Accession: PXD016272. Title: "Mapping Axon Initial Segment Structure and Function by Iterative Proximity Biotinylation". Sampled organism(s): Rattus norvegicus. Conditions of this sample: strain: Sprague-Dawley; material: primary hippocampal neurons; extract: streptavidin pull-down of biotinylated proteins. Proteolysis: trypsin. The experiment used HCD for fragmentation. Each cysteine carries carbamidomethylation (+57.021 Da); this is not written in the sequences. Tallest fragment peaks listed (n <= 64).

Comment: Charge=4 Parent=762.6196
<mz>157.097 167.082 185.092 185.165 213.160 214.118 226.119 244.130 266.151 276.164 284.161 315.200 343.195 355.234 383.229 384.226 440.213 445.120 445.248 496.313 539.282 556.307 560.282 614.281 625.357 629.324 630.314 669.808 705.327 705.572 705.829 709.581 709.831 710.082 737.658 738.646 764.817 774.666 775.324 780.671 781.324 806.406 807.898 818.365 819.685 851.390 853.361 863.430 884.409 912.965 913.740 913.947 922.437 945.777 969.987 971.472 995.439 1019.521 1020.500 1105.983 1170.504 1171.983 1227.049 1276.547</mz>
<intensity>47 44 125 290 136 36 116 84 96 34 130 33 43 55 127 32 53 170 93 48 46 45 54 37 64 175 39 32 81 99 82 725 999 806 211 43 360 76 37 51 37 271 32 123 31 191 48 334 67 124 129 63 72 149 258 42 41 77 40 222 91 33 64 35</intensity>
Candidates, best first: {"VIPSVVIEPASNHEGEEHQETTTGTETR": "good, 90%"}
Molecular formula: C127H203N37O50
Calculated monoisotopic mass: 3046.4480 Da
Explained intensity: 50%
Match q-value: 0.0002
From protein: Amphiphysin (Amph, O08838)
Residues whose order the peaks leave open: V1-I2, P3-S4, P9-E26, T27-R28
Assigned peaks:
* 185.17 = a2
* 213.16 = b2
* 276.16 = y2
* 496.31 = b5
* 709.58 = y26^4+
* 709.83 = y26^4+ M+1
* 710.08 = y26^4+ M+2
* 737.66 = y20^3+
* 780.67 = y21^3+
* 818.37 = y22^3+
* 851.39 = y23^3+
* 884.41 = y24^3+
* 945.78 = y26^3+
* 1105.98 = y20^2+
* 1170.50 = y21^2+
* 1227.05 = y22^2+